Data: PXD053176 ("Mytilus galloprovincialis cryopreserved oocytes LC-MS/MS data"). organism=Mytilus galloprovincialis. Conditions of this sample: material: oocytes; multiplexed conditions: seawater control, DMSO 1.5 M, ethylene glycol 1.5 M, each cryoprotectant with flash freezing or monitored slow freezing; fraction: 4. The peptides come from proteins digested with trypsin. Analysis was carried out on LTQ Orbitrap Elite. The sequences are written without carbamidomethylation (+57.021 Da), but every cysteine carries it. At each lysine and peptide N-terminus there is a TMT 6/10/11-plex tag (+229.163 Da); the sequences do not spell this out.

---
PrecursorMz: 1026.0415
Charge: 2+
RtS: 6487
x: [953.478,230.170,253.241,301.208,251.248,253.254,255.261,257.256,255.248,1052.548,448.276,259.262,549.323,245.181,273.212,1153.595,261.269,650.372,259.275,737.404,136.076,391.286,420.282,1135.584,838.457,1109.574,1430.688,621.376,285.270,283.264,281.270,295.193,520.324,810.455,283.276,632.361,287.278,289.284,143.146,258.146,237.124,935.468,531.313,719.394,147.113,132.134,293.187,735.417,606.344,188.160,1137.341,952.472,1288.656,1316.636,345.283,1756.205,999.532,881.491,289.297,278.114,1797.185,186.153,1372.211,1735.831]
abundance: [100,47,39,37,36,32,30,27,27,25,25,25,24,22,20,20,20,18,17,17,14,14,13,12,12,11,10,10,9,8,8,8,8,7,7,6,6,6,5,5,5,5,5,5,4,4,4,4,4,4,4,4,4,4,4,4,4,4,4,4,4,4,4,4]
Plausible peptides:
1. AFTTSTDVTYNTGKS [very strong]
Formula: C84[13C]8H145N19[15N]2O31
Precursor error: +2.9 ppm
Backbone bonds with an ion: 12 of 14
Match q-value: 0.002
Precursor neutral mass: 2050.068 Da
Order taken from the database: G13-S15
Explained peaks:
  953.478 b7+
  230.170 intact tag
  301.208 b1+
  1052.548 b8+
  448.276 b2+
  549.323 b3+
  273.212 a1+
  1153.595 b9+
  650.372 b4+
  737.404 b5+
  136.076 immonium Y
  420.282 a2+
  1135.584 b9-H2O+
  838.457 b6+
  621.376 y4+
  520.324 y3+
  810.455 a6+
  632.361 b4-H2O+
  935.468 b7-H2O+
  531.313 b3-H2O+
  719.394 b5-H2O+
  735.417 y5+
  999.532 y7+
  278.114 internal YN